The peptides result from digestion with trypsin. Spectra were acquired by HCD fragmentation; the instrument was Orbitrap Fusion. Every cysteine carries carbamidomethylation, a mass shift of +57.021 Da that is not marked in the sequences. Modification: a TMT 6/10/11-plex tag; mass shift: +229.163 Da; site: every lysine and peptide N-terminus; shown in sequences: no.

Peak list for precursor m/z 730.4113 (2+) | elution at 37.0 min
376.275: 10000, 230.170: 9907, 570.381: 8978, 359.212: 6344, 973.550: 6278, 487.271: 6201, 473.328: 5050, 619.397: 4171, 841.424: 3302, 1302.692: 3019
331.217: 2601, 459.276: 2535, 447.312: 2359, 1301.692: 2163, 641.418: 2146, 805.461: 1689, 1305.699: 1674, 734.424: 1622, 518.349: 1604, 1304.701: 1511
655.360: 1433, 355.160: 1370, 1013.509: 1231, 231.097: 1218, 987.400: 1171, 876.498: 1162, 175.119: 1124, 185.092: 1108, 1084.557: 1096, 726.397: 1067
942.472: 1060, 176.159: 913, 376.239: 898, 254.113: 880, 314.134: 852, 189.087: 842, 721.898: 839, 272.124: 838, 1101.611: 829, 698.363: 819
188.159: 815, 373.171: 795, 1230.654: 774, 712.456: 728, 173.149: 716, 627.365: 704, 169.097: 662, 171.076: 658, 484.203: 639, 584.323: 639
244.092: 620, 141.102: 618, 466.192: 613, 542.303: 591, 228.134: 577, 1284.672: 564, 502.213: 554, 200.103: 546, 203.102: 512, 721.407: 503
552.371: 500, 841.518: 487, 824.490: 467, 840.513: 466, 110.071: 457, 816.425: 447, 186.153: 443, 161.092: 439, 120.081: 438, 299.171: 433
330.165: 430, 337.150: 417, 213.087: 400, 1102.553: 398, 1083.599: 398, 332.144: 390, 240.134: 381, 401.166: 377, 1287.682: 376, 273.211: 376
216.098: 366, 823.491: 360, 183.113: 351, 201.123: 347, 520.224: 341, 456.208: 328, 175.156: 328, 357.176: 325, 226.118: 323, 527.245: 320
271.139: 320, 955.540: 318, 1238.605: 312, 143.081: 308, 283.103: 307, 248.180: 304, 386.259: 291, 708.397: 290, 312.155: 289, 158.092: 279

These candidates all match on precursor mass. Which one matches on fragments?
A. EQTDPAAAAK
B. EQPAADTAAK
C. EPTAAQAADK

B
The number of matched b and y ions is 10 for A, 17 for B and 4 for C.

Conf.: 99%
Annotated peaks: 376.275 -> y1, 447.312 -> y2, 518.349 -> y3, 619.397 -> y4, 734.424 -> y5, 805.461 -> y6, 876.498 -> y7, 973.550 -> y8, 1101.611 -> y9, 359.212 -> b1, 487.271 -> b2, 584.323 -> b3, 655.360 -> b4, 726.397 -> b5, 841.424 -> b6, 942.472 -> b7, 1013.509 -> b8, 955.540 -> y8-H2O, 1083.599 -> y9-H2O, 542.303 -> y9-H2O²⁺, 331.217 -> a1, 459.276 -> a2, 627.365 -> a4, 721.407 -> precursor-H2O²⁺, 721.898 -> precursor-NH3²⁺, 141.102 -> int. PA-CO, 143.081 -> int. AA, 169.097 -> int. PA, 226.118 -> int. QP, 240.134 -> int. PAA, 355.160 -> int. PAAD, 456.208 -> int. PAADT, 527.245 -> int. PAADTA, 230.170 -> whole tag